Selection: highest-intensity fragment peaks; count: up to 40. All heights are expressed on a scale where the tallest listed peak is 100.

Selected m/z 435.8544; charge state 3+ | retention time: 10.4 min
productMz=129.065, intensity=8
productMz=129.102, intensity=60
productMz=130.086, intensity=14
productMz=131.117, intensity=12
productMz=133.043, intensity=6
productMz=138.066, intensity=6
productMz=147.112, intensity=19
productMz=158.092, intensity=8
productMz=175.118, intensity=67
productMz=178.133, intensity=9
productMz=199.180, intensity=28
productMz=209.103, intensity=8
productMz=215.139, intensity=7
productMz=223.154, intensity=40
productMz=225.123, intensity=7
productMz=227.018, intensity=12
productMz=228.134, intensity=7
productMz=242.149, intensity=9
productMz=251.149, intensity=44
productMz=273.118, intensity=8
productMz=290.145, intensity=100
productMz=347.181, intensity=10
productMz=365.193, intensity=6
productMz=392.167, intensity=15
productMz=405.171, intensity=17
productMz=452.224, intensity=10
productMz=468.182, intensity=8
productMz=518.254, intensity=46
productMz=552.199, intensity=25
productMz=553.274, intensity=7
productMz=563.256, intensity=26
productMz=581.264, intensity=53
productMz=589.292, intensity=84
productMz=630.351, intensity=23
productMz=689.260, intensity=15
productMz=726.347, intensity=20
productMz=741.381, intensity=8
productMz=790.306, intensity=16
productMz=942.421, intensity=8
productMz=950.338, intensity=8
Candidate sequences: {"IIEC(cam)THC(cam)GC(cam)R": 0.99}
Calculated mass: 1304.5424 Da | Error: -0.8 ppm | Explained intensity: 21% | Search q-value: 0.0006 | Taxon: Homo sapiens | Precursor neutral mass: 1304.541 Da
Annotated peaks: imm(C(cam)) = 133.043, y1-NH3 = 158.092, y1 = 175.118, a2 = 199.180, y3 = 392.167, y4 = 552.199, y5 = 689.260, y6 = 790.306, y7 = 950.338
Probably mixed in: HLNSEHALDDR, 3+, precursor 436.21. Ions: b2 = 251.149, y2 = 290.145, b3 = 365.193, y3 = 405.171, b4 = 452.224, y4 = 518.254, b5 = 581.264, y5 = 589.292, y6 = 726.347, y8 = 942.421

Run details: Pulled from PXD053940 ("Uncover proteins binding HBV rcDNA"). The sample derives from Homo sapiens. Sample conditions: strain: HepG2-NTCP-K7; material: cell extract; time: 5 min; extract: streptavidin bead pull-down, urea elution. The sample was digested using trypsin. MS instrument: Orbitrap Exploris 480 | fragmentation: HCD.